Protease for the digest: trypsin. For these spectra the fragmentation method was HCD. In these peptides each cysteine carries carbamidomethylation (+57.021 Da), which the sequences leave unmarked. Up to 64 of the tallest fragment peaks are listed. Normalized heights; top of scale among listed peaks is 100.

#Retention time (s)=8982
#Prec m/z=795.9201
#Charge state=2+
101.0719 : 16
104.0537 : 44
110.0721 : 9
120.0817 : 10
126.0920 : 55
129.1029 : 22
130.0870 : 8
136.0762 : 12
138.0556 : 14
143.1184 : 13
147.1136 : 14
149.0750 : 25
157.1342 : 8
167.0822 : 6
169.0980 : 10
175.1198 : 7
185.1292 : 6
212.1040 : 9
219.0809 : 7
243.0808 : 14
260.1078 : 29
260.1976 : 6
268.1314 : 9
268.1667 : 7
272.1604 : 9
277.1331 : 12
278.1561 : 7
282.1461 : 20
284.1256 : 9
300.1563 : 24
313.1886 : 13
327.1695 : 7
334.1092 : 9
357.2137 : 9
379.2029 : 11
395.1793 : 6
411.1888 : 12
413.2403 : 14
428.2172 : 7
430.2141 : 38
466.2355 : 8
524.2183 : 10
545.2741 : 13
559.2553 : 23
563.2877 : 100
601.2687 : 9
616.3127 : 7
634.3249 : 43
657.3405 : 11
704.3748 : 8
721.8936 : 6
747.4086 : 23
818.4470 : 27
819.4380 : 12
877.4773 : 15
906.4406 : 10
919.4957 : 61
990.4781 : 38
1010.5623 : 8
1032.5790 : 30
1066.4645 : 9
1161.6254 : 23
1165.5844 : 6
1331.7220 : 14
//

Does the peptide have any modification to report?
Yes. On the peptide: acetylation on K3.

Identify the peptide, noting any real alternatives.
MQK(ac)EITALAPSTMK
Certainty: very strong, 98%

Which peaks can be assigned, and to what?
563.2877 y5 | 919.4957 y9 | 126.0920 imm K(ac)-NH3 | 104.0537 imm M | 634.3249 y6 | 430.2141 b3 | 1032.5790 y10 | 260.1078 b2 | 818.4470 y8 | 300.1563 K(ac)E internal | 559.2553 b4 | 747.4086 y7 | 1161.6254 y11 | 129.1029 y1-H2O | 282.1461 K(ac)E-H2O internal | 101.0719 imm Q | 413.2403 K(ac)EI internal | 1331.7220 y12 | 147.1136 y1 | 243.0808 b2-NH3 | 545.2741 y5-H2O | 143.1184 imm K(ac) | 657.3405 b12++ | 379.2029 y3 | 169.0980 AP internal | 272.1604 K(ac)E-CO internal | 357.2137 TALA internal | 466.2355 y4 | 157.1342 AL-CO internal | 130.0870 y1-NH3 | 428.2172 QK(ac)E internal | 278.1561 y2 | 616.3127 y6-H2O | 185.1292 AL internal